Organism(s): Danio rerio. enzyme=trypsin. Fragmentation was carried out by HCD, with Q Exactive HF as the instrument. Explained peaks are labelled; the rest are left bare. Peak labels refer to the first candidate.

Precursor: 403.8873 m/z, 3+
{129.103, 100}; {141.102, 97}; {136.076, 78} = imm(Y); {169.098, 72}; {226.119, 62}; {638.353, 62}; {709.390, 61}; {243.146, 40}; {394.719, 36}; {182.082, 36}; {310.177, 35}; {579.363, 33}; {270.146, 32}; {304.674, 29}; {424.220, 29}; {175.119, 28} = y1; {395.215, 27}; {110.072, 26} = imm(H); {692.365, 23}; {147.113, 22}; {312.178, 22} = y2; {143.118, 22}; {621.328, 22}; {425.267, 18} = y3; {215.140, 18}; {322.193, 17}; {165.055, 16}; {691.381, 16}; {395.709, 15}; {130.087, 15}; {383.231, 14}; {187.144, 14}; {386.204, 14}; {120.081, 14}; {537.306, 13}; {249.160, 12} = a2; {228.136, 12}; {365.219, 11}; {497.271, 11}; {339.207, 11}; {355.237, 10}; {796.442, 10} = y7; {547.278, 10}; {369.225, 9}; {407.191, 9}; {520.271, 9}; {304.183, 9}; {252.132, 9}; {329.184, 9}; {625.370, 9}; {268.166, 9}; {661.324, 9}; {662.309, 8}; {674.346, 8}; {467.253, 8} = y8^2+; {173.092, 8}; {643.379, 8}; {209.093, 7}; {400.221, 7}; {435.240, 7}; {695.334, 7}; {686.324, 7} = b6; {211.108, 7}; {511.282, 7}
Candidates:
1. YIHSANVLHR (85%)
2. other (15%)
Mods: none
Molecular formula: C54H84N18O14
Calculated mass: 1208.6414 Da
Cleavages seen: 6 of 9
Observed mass: 1208.640 Da